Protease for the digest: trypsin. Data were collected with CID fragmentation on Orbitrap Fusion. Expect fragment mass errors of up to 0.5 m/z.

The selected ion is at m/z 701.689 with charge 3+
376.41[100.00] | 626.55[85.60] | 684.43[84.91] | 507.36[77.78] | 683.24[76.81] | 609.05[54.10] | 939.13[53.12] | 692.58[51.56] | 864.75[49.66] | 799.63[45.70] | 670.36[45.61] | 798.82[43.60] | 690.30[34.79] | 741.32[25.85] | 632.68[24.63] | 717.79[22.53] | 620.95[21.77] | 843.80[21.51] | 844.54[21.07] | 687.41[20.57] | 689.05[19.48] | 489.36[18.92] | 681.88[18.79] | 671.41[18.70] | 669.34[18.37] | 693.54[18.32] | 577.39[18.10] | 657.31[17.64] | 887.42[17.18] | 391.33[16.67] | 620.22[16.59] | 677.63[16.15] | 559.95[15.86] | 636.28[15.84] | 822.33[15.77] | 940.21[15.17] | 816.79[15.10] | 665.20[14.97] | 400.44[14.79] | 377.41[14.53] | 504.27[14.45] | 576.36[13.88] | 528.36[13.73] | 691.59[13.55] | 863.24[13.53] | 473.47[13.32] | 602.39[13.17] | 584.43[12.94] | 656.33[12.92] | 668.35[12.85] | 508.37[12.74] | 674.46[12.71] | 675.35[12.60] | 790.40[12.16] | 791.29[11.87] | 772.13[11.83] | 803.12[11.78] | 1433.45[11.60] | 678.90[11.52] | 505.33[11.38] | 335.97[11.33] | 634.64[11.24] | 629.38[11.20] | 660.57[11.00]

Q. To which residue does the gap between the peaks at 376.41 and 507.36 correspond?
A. That is a gap of 130.95, so it matches methionine (M) (residue mass 131.04).

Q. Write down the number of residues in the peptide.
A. Its length is 16 residues.

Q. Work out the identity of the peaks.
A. y1 +K(tmt) at 376.41, y2 +M at 507.36, y3 +Y at 670.36, y3++ at 335.97, y4 +A at 741.32, y8++ at 609.05, b6 at 687.41, b8 +SI at 887.42, b12++ at 681.88, b13++ +A at 717.79, b14++ +Y at 798.82, b15++ +M at 864.75, y2-H2O at 489.36, b6-H2O at 669.34, y1 M+1 at 377.41, y2 M+1 at 508.37, y3 M+1 at 671.41

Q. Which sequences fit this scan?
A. LEDLSESIVNDFAYMK(tmt)
Certainty: 0.99